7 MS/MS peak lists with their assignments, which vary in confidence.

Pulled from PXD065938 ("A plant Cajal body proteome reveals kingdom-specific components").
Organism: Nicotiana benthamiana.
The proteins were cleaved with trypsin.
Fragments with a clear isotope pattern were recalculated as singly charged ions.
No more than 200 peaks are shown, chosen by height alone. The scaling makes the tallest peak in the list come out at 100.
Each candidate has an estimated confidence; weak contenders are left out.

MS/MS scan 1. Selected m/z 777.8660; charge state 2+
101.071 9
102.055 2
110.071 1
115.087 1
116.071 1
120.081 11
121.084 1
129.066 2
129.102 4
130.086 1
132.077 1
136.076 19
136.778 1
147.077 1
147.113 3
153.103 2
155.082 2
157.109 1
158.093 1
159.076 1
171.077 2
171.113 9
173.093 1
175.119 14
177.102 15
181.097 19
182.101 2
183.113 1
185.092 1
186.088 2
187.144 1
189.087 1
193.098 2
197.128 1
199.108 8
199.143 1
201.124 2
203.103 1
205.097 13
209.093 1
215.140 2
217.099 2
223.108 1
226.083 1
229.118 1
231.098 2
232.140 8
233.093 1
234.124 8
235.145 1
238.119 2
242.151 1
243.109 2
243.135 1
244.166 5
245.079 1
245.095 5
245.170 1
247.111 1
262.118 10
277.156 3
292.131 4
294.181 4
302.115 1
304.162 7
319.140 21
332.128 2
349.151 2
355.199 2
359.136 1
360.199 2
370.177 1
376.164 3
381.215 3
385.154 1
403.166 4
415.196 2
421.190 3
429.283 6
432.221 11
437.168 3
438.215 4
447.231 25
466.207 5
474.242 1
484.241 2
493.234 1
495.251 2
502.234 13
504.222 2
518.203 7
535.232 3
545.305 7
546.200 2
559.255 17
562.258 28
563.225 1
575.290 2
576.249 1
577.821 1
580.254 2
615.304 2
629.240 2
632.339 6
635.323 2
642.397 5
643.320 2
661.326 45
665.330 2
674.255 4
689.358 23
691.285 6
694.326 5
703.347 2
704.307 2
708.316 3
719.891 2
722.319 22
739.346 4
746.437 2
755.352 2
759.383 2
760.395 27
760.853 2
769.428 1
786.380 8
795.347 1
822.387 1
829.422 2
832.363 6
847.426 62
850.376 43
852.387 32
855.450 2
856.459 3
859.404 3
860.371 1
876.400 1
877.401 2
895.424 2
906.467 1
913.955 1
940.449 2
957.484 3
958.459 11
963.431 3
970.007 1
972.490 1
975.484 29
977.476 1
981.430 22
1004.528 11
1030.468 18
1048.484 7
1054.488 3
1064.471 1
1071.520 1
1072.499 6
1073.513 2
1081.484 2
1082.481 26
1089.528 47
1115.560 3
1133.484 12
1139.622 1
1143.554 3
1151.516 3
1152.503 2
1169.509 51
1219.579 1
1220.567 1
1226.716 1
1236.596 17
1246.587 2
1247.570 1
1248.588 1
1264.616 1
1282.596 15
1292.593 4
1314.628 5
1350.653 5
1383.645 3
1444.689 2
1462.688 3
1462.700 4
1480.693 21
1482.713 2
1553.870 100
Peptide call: unknown
Observed mass: 1553.717 Da

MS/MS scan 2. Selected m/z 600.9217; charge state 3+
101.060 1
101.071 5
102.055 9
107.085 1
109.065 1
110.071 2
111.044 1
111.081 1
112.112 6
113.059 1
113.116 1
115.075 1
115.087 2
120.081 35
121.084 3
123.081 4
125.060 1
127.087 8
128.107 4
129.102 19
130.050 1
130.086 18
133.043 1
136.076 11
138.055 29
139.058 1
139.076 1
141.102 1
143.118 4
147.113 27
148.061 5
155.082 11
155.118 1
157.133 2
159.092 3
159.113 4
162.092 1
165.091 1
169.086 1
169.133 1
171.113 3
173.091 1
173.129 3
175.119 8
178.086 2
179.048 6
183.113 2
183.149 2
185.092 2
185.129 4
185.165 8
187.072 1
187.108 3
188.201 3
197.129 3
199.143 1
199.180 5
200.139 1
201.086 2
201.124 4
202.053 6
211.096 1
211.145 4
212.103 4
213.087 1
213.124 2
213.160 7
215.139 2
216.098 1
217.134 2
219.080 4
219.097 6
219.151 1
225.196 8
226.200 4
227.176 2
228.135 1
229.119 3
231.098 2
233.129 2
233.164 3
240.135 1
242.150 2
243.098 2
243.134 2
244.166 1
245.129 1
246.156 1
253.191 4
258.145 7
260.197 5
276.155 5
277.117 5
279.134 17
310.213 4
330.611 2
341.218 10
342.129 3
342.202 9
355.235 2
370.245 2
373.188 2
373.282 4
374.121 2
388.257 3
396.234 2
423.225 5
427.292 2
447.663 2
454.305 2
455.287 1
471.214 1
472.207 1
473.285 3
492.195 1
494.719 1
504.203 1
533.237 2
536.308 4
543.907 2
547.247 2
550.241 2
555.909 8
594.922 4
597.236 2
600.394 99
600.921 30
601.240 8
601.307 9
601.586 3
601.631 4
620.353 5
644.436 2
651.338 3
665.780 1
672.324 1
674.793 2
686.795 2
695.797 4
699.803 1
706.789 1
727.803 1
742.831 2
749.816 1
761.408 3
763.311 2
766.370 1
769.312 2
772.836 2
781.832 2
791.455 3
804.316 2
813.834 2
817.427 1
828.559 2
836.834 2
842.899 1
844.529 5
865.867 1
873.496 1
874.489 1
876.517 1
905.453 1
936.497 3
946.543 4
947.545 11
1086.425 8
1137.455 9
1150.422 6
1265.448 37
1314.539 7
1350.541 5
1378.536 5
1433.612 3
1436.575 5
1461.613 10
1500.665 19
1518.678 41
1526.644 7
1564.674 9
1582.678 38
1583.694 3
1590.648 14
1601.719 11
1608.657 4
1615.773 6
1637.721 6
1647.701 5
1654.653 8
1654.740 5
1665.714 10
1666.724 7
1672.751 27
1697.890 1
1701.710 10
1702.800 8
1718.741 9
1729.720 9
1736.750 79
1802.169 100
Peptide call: none found
Observed mass: 1799.743 Da

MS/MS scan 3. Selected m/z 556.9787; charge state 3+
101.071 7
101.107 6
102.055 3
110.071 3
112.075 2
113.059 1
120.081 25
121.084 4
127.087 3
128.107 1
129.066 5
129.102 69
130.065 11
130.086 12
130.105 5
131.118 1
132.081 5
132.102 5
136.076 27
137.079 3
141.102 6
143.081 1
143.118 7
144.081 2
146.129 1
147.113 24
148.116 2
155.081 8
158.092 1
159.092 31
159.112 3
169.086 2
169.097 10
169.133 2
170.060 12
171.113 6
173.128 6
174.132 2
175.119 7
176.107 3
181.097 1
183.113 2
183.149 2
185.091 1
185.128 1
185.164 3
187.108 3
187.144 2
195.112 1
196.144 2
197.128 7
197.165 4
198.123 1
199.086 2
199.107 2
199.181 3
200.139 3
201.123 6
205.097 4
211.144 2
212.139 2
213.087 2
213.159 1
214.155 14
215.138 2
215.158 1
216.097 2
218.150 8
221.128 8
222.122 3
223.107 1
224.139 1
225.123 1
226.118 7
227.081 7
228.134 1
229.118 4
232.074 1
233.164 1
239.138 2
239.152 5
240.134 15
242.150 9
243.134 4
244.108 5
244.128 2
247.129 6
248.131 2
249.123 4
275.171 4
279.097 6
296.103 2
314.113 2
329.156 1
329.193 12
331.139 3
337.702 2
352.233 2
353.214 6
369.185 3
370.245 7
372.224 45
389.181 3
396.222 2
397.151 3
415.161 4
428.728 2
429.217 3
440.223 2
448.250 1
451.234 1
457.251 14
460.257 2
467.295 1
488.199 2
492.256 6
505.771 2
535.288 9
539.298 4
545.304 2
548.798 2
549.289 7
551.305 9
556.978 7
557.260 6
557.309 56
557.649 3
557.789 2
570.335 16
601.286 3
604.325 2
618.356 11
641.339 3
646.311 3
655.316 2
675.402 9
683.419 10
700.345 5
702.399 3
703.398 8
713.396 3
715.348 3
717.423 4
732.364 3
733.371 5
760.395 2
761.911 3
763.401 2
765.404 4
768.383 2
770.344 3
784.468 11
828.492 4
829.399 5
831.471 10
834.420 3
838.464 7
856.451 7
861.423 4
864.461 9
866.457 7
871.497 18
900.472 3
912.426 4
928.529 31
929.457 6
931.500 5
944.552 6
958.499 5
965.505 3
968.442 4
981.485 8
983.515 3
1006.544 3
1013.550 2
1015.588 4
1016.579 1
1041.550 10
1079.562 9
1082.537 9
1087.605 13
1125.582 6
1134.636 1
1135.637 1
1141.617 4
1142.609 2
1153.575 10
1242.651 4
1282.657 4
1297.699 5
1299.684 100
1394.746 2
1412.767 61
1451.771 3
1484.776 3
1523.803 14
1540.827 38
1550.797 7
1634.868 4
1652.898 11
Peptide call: no confident match
Observed mass: 1667.914 Da

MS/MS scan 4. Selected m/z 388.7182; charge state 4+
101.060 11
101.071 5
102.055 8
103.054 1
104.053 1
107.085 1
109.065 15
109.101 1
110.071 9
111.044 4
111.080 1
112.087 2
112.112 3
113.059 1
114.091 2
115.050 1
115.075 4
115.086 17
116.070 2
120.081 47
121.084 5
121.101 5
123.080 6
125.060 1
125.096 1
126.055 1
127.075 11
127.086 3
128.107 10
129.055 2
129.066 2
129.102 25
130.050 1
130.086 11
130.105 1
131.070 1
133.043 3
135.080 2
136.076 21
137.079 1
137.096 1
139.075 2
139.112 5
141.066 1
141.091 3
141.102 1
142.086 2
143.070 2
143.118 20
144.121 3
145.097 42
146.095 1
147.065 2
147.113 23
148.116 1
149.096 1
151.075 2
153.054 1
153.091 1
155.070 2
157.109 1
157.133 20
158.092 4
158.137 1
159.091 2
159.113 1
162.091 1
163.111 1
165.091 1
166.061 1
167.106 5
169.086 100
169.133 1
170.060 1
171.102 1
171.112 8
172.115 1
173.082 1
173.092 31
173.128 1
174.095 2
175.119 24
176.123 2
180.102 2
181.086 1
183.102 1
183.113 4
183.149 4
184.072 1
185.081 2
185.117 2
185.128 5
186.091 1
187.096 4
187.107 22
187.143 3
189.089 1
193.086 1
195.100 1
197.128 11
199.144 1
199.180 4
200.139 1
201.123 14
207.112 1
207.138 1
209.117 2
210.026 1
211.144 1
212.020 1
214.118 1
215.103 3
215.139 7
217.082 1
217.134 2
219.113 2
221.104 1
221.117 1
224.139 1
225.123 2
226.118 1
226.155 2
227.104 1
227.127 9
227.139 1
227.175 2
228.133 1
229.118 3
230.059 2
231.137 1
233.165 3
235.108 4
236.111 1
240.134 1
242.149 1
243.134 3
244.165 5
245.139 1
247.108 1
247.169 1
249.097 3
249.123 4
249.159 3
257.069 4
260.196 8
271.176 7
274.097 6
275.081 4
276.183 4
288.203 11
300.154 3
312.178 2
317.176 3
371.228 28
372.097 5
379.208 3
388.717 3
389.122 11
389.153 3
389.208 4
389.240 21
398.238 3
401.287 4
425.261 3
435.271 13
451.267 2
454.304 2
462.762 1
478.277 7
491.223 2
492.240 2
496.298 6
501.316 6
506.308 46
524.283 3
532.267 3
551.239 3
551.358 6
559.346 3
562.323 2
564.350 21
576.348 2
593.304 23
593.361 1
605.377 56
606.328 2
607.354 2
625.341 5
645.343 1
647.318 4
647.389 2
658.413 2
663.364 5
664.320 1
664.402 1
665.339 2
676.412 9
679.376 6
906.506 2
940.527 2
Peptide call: no peptide assigned
Observed mass: 1550.844 Da

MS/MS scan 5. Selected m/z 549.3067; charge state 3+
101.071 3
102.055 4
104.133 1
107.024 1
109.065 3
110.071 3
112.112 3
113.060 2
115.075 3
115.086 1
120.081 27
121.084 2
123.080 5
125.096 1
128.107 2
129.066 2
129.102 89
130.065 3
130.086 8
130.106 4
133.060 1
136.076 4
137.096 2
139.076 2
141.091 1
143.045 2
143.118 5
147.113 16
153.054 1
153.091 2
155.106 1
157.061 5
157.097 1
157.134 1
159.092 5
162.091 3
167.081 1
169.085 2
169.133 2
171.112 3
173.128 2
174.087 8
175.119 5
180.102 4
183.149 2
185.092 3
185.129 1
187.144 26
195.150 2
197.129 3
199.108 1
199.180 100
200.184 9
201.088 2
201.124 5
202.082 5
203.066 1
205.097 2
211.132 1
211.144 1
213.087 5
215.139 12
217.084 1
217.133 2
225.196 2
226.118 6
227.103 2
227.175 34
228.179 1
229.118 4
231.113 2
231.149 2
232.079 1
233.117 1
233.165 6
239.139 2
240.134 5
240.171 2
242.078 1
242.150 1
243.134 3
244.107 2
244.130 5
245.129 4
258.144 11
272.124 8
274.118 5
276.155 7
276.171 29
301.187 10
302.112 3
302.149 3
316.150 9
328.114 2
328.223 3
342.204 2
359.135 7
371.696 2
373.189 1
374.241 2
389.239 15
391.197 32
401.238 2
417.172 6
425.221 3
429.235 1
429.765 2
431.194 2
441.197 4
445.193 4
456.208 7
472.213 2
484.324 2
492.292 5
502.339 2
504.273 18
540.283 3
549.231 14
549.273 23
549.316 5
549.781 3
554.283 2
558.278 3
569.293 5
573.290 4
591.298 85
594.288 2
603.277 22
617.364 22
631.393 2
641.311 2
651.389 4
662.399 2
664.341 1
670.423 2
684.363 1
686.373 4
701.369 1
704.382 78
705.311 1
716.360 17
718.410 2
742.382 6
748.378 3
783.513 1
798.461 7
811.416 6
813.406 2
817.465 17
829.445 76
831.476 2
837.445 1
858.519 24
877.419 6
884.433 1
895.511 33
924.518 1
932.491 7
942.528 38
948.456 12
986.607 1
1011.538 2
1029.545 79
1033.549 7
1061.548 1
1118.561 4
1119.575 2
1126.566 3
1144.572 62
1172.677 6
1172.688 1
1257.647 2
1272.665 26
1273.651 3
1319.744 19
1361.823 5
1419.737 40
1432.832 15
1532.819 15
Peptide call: unknown
Observed mass: 1644.898 Da

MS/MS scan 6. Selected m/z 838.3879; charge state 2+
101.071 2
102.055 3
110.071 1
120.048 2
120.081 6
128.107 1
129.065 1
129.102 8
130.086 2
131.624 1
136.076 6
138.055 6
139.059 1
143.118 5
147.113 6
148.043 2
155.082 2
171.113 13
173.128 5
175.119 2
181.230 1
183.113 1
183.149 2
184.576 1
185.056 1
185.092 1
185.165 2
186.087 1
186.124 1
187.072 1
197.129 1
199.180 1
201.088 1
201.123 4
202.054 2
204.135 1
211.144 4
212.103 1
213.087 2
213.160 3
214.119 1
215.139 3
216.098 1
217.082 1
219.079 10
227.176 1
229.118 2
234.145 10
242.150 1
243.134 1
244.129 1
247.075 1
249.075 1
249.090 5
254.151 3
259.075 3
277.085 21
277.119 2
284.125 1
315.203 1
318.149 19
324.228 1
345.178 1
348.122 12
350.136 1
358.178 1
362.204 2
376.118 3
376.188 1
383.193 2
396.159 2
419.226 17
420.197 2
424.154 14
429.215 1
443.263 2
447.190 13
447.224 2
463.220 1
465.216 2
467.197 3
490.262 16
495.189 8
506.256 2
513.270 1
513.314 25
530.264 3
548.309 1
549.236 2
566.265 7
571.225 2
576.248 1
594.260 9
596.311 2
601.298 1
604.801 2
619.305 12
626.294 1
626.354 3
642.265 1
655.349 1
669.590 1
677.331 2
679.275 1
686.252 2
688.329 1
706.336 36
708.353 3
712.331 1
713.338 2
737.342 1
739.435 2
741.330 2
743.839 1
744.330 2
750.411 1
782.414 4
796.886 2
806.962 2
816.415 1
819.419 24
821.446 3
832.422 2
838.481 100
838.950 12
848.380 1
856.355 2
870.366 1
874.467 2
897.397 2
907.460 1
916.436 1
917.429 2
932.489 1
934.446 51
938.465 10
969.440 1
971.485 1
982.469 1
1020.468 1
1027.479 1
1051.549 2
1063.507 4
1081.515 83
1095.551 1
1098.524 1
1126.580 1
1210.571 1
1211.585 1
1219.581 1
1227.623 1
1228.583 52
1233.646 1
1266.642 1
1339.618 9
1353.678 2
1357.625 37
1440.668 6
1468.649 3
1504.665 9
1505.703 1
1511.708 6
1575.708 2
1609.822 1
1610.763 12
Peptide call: none found
Observed mass: 1674.761 Da

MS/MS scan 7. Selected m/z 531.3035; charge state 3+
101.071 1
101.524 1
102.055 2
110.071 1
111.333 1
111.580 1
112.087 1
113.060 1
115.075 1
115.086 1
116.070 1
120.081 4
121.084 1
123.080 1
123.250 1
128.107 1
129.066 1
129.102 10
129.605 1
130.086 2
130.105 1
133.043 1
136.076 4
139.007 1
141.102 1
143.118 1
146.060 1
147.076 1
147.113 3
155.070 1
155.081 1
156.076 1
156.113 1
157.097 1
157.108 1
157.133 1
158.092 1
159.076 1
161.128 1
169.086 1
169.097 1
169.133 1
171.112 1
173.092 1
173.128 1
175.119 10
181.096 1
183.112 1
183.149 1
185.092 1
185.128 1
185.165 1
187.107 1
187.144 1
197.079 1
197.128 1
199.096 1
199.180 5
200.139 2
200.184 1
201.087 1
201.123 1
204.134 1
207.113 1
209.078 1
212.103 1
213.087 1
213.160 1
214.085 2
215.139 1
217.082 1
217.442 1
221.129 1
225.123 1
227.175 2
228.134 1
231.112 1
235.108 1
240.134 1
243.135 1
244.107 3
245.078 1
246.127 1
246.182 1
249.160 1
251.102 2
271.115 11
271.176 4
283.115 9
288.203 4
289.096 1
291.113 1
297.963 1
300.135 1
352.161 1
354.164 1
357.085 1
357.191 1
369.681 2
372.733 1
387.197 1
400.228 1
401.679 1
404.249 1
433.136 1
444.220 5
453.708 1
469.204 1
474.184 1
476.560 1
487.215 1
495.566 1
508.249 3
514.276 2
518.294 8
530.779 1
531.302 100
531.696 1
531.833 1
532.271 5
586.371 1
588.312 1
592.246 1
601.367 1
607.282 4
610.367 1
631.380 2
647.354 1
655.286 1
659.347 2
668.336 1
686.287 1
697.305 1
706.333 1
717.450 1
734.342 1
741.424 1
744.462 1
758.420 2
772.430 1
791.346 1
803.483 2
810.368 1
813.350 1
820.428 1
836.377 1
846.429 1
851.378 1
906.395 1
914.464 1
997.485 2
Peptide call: no peptide assigned
Observed mass: 1590.889 Da